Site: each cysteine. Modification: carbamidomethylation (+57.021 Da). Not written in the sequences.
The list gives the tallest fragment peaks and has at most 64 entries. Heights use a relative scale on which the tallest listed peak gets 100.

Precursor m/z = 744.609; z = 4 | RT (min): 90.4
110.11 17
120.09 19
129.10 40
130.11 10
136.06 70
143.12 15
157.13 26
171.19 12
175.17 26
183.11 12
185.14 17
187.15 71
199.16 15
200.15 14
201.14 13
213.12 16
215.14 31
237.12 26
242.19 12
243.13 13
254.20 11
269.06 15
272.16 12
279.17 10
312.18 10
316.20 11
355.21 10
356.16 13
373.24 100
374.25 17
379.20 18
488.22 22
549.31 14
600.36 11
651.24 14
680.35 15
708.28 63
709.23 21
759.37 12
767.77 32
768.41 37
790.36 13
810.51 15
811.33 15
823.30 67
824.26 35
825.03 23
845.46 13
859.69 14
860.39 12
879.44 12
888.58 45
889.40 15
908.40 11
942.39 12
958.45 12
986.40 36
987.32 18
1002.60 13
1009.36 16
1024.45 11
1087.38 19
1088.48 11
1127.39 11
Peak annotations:
373.24  y3
187.15  y3(2+)
136.06  Y immonium
823.30  y7
708.28  y6
888.58  b16(2+)
986.40  y8
824.26  y7 M+1
767.77  b13(2+)
157.13  y1-18
175.17  y1
488.22  y4
709.23  y6 M+1
1087.38  y9
987.32  y8 M+1
379.20  b3
374.25  y3 M+1
110.11  H immonium
651.24  y5
356.16  y3-17
879.44  b16-18(2+)
860.39  b15(2+) or y23-18(3+)
908.40  b8
1088.48  y9 M+1
355.21  y3-18
Top candidate: KYSSSELIHTWSDLAGLTYDGYDPTR
Assignment confidence: 99%
Not ruled out: nothing close
Formula: C133H195N33O45
Share of listed intensity explained: 56%
Cleavages seen: 12 of 25
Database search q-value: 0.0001

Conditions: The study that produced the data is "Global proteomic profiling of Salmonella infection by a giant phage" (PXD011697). Derived from Salmonella phage SPN3US. Experimental condition: material: cells; medium: M9CA medium with glucose. Peptides were produced with trypsin as the protease. Data acquired on Orbitrap Fusion Lumos. Fragment tolerance: 0.5 m/z.